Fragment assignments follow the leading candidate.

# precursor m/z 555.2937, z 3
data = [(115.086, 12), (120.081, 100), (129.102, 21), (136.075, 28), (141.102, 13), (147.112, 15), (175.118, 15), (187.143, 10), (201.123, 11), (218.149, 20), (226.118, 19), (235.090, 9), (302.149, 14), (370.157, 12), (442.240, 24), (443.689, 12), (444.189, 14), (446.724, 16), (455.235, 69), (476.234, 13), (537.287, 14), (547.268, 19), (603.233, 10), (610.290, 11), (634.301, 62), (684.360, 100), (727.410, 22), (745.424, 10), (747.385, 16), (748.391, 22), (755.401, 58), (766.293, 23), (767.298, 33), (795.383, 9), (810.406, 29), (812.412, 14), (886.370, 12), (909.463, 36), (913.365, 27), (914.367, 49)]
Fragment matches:
mz,ion
147.112,y1 +K
537.287,y5
812.412,y7 +QF
909.463,y8 +P
455.235,y8^2
442.240,b4
684.360,b6 +LE
755.401,b7 +A
129.102,y1-H2O
795.383,y7-NH3
446.724,y8-NH3^2
727.410,a7
226.118,int(PQ)
120.081,imm F
Possible identities:
  RLGDLEAPQFSTTTK 90%
Mass error: +0.9 ppm | Share of listed intensity explained: 51% | Bond coverage: 6 of 14 | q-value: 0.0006 | Residues whose order the peaks leave open: R1-D4, L5-E6, Q9-F10, S11-T14

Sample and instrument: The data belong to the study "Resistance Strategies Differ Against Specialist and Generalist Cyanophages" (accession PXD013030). Recorded for this sample: organism: Synechococcus; treatment: cyanophage infection. Peptides were produced with trypsin as the protease. Recorded with HCD fragmentation (instrument: Q Exactive).